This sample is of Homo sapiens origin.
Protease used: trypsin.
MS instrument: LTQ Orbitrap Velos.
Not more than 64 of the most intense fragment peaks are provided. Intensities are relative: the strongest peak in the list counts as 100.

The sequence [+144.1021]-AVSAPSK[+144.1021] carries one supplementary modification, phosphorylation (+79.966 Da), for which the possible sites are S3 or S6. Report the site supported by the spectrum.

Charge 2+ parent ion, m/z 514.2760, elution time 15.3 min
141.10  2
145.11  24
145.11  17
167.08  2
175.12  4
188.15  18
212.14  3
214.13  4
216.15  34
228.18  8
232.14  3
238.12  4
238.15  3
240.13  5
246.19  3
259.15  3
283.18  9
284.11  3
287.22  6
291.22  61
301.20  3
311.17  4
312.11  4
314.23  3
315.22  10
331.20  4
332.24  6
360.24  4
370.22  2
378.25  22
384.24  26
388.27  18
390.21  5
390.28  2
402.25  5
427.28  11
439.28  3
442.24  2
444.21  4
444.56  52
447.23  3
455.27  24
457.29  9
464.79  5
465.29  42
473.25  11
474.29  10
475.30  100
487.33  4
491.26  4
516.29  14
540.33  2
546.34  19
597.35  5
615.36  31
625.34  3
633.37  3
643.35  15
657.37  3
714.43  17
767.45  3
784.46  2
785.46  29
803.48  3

y2 at 378.25, y3 at 475.30 and y4 at 546.34 will fit S3 but will not fit S6. The modification is on S3: [+144.1021]-AVS[+79.9663]APSK[+144.1021].

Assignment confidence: 0.99
Fragment annotation:
188.15,a1
216.15,b1
287.22,a2
291.22,y1
315.22,b2
360.24,y2-H2O
378.25,y2
384.24,b3-H3PO4
455.27,b4-H3PO4
457.29,y3-H2O
465.29,precursor-H3PO4^2+
475.30,y3
546.34,y4
615.36,y5-H3PO4
714.43,y6-H3PO4